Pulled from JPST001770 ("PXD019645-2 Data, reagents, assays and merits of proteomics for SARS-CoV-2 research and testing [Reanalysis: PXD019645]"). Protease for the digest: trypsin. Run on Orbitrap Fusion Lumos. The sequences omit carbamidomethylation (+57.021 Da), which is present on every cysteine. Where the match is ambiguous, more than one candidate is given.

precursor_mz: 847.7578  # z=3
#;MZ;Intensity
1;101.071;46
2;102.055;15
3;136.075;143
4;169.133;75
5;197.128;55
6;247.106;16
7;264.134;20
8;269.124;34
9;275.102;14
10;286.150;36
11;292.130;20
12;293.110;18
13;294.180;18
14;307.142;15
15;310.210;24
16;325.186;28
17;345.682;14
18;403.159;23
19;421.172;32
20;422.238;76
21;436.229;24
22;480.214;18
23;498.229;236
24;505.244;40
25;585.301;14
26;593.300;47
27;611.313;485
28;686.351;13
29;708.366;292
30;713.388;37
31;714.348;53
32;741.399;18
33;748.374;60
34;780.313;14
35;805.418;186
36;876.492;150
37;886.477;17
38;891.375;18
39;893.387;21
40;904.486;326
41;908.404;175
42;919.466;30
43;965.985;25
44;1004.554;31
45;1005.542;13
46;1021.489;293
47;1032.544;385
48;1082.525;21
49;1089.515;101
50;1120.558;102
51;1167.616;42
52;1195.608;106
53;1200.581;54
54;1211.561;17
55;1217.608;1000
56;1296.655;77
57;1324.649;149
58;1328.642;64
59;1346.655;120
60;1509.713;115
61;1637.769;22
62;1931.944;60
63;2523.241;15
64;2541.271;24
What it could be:
1. ERPDLPPVQYEPVLCSRPTCK, 0.99
Modifications: only the fixed ones
Mass error: +0.0 ppm
Backbone bonds with an ion: 15 of 20
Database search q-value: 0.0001
Measured neutral mass: 2540.252 Da
Stretches of unproven order: E1-R2, P3-D4, S16-R17, P18-T19, C20-K21
Identified fragments: 307.142 (y(2)); 505.244 (y(4)); 748.374 (y(6)); 908.404 (y(7)); 1021.489 (y(8)); 1120.558 (y(9)); 1217.608 (y(10)); 1346.655 (y(11)); 1509.713 (y(12)); 1637.769 (y(13)); 965.985 (y(16)^2+); 286.150 (b(2)); 498.229 (b(4)); 611.313 (b(5)); 708.366 (b(6)); 805.418 (b(7)); 904.486 (b(8)); 1032.544 (b(9)); 1195.608 (b(10)); 1324.649 (b(11)); 891.375 (y(7)-NH3); 1200.581 (y(10)-NH3); 1328.642 (y(11)-H2O); 269.124 (b(2)-NH3); 480.214 (b(4)-H2O); 593.300 (b(5)-H2O); 345.682 (b(6)-H2O^2+); 886.477 (b(8)-H2O); 102.055 (a(1)); 876.492 (a(8)); 1004.554 (a(9)); 1167.616 (a(10)); 1296.655 (a(11)); 169.133 (PV-CO internal); 197.128 (PV internal); 264.134 (QY-CO internal); 275.102 (YE-H2O internal); 292.130 (QY internal); 293.110 (YE internal); 294.180 (PPV internal); 310.210 (PVL internal); 325.186 (PVQ internal); 403.159 (QYE-H2O internal); 421.172 (QYE internal); 422.238 (PPVQ internal); 585.301 (PPVQY internal); 714.348 (PPVQYE internal); 101.071 (imm(Q)); 136.075 (imm(Y))